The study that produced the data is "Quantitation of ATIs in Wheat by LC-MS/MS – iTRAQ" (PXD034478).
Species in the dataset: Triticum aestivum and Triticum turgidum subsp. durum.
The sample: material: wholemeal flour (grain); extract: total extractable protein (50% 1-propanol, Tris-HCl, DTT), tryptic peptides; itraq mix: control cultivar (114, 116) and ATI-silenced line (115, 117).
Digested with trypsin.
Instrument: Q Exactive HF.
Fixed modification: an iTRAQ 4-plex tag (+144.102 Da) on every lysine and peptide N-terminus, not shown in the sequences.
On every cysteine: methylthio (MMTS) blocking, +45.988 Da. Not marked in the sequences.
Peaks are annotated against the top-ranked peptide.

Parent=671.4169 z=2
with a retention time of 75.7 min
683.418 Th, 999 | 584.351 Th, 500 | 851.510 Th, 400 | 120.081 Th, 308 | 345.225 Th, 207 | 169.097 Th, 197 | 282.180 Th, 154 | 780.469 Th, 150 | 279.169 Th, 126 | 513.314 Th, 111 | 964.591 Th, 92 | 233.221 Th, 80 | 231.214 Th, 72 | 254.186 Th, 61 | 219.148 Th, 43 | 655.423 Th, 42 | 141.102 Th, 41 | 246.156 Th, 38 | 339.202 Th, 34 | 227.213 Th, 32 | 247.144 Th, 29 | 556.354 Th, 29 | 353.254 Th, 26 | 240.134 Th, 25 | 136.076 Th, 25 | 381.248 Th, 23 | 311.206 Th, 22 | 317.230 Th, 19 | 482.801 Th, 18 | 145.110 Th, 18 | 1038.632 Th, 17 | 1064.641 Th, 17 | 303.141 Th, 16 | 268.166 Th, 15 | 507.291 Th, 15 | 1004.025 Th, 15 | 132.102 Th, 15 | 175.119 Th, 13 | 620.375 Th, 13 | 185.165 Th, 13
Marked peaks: 132.10 is y1 +L; 279.17 is y2 +F; 246.16 is b1 +T; 345.23 is b2 +V; 513.31 is b4 +PA; 584.35 is b5 +A; 683.42 is b6 +V; 780.47 is b7 +P; 851.51 is b8 +A; 964.59 is b9 +I; 317.23 is a2; 556.35 is a5; 655.42 is a6; 141.10 is int. PA-28; 169.10 is int. PA; 219.15 is int. VF-28; 240.13 is int. PAA; 247.14 is int. VF; 268.17 is int. VPA; 282.18 is int. PAI; 339.20 is int. VPAA; 381.25 is int. VPAI; 507.29 is int. PAAVPA; 120.08 is imm. F; 145.11 is cleaved tag
Assignment: TVPAAVPAIVFL
Estimated confidence: 99%
Modified residues: only the fixed ones
Theoretical neutral mass: 1340.8190 Da
Mass error: +0.2 ppm
Explained intensity: 89%
Bond coverage: 10 of 11
Measured neutral mass: 1340.819 Da
Order not fixed by the main ion series: P3-A4